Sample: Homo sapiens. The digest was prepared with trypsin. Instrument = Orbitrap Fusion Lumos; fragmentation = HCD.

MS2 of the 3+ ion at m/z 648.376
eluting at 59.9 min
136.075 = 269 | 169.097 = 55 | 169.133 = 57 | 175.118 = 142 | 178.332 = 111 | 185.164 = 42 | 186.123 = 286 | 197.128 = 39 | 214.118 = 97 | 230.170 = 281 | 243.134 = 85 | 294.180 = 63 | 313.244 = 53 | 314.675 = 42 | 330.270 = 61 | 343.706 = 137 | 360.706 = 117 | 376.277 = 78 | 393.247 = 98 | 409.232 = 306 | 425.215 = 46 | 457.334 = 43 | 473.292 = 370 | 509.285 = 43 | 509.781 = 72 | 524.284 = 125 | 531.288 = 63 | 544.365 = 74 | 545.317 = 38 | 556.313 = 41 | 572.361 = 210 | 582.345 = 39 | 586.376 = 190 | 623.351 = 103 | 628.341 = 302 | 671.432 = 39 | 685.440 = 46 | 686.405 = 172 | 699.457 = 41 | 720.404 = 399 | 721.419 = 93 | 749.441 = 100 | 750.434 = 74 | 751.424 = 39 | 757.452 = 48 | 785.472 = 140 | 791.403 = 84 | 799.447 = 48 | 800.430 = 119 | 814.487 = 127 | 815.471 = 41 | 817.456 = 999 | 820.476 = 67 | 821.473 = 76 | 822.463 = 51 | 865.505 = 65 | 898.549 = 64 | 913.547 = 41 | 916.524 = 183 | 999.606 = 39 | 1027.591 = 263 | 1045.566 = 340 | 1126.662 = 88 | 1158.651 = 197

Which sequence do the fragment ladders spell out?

For the precursor at m/z 648.376 in charge state 3+, the neutral mass is 1942.106 Da.

The y ladder begins at 19.018 (water plus a proton) and is read from the C-terminus:
y1 175.118: +156.100 = R
y3 425.215: +250.097 = a gap, perhaps S + Y
y4 524.284: +99.069 = V
y5 623.351: +99.067 = V
y6 720.404: +97.053 = P
y7 817.456: +97.052 = P
y8 916.524: +99.068 = V
y9 1045.566: +129.042 = E
y10 1158.651: +113.085 = L/I
From the end of the y ladder to the whole peptide (MH+): 784.46 = residues not identified by this step

Here is the b series, read from the N-terminus and starting from a proton (1.007):
b2 214.118: +213.111 = a gap, perhaps G + R, or N + V
b4 686.405: +472.287 = a gap, perhaps D + K(+229.16)
b5 785.472: +99.067 = V
b6 898.549: +113.077 = L/I
b7 1027.591: +129.042 = E
b8 1126.662: +99.071 = V

Sequence with mass gaps: (213.111 Da)(472.287 Da)VLEVPPVV(250.097 Da)R. L = Leu or Ile.

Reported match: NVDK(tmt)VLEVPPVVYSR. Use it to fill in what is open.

213.111 = NV (calculated 213.111)
472.287 = DK(tmt) (calculated 472.285)
250.097 = YS (calculated 250.095)
Peptide mass: 1942.109 Da (calculated).

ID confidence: 99%
Assigned peaks:
136.075	immonium Y
169.133	int(VP-28)
175.118	y1
186.123	a2
197.128	int(VP)
214.118	b2
230.170	intact tag
243.134	int(LE)
294.180	int(VPP)
343.706	b4^2
360.706	y6^2
393.247	int(VPPV)
409.232	y7^2
425.215	y3
457.334	int(K(tmt)V)
473.292	int(DK(tmt))
524.284	y4
556.313	int(PPVVY)
572.361	int(VDK(tmt))
623.351	y5
671.432	int(VDK(tmt)V)
685.440	int(DK(tmt)VL)
686.405	b4
699.457	int(K(tmt)VLE)
720.404	y6
785.472	b5
799.447	y7-18
800.430	y7-17
817.456	y7
865.505	y13^2
898.549	b6
916.524	y8
999.606	a7
1027.591	b7
1045.566	y9
1126.662	b8
1158.651	y10